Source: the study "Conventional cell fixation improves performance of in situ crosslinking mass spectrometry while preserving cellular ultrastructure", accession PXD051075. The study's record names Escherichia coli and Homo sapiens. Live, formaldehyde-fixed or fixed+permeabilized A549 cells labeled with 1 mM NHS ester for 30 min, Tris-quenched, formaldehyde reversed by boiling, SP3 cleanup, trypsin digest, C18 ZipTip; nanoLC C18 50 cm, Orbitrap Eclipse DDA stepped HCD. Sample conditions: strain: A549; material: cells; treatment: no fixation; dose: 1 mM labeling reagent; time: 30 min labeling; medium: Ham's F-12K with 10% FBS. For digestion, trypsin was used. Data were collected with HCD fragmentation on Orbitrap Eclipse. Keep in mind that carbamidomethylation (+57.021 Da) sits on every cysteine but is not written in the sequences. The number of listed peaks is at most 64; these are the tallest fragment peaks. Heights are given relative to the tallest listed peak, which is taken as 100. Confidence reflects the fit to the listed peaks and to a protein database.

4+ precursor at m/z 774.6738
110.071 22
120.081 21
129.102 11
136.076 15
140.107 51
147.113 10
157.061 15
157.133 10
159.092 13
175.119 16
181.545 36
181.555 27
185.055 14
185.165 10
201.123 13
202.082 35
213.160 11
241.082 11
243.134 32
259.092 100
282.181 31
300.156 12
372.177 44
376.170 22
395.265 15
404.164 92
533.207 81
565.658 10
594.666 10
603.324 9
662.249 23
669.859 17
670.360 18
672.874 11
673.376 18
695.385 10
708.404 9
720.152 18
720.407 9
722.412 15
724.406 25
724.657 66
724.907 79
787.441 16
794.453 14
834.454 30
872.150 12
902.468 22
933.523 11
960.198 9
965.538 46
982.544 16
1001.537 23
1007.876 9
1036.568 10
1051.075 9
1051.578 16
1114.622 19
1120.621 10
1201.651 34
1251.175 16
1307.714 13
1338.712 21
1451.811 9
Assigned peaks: 175.119 (y1 +R) | 603.324 (y5) | 787.441 (y6 +K[+56.0262]) | 902.468 (y7 +D) | 1001.537 (y8 +V) | 1114.622 (y9 +L) | 1201.651 (y10 +S) | 1338.712 (y11 +H) | 669.859 (y11++) | 982.544 (y17++) | 1051.075 (y18++ +H) | 965.538 (y24+++) | 724.406 (y24++++) | 202.082 (b2 +SN) | 185.055 (b2-NH3) | 395.265 (PK[+56.0262]I internal) | 695.385 (PK[+56.0262]IWN internal) | 794.453 (PK[+56.0262]IWNV internal) | 110.071 (imm(H)) | 159.092 (imm(W)) | 670.360 (y11++ M+1) | 724.657 (y24++++ M+1) | 724.907 (y24++++ M+2) | 1051.578 (y18++ M+1)
Call: SNPK[+56.0262]IWNVHSVLNVLHSLVDK[+56.0262]SNINR
Conf.: weak, 40%
Observed mass: 3094.666 Da